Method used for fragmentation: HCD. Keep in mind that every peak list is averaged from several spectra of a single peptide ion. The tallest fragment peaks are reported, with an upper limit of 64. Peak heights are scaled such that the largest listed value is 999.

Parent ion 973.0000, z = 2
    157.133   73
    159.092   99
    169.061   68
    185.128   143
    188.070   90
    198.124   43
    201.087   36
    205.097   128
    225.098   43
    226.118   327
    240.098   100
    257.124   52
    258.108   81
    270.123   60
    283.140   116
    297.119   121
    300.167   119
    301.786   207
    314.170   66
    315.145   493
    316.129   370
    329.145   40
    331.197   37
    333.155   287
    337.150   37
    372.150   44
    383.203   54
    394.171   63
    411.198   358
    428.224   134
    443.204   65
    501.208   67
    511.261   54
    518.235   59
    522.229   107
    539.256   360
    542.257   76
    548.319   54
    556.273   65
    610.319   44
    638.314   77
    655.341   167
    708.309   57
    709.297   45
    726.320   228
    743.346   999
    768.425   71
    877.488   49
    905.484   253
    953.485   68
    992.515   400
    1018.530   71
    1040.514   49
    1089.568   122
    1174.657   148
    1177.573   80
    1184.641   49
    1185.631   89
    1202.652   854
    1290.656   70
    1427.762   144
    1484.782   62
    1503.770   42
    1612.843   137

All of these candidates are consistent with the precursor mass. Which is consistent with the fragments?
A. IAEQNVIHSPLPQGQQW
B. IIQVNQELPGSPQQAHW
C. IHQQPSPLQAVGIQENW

Candidate A, IAEQNVIHSPLPQGQQW.

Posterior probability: 0.99
Fragment matches: a2+ 157.133, imm. W 159.092, b2+ 185.128, internal PQ-CO 198.124, internal AE 201.087, y1+ 205.097, internal HS 225.098, internal PQ 226.118, internal EQ-H2O 240.098, internal QQ 257.124, internal EQ 258.108, internal PQG 283.140, b3+ 314.170, y2-H2O+ 315.145, y2-NH3+ 316.129, internal AEQ 329.145, y2+ 333.155, internal EQN 372.150, internal PQGQ 411.198, y3-H2O+ 443.204, y4-NH3+ 501.208, y4+ 518.235, internal PQGQQ 539.256, b5+ 556.273, b6-NH3+ 638.314, b6+ 655.341, y6-NH3+ 726.320, y6+ 743.346, b7+ 768.425, a8+ 877.488, b8+ 905.484, y8+ 953.485, b9+ 992.515, y9+ 1040.514, b10+ 1089.568, a11+ 1174.657, y10+ 1177.573, b11-H2O+ 1184.641, b11-NH3+ 1185.631, b11+ 1202.652, y11+ 1290.656, b13+ 1427.762, b14+ 1484.782, y13+ 1503.770, b15+ 1612.843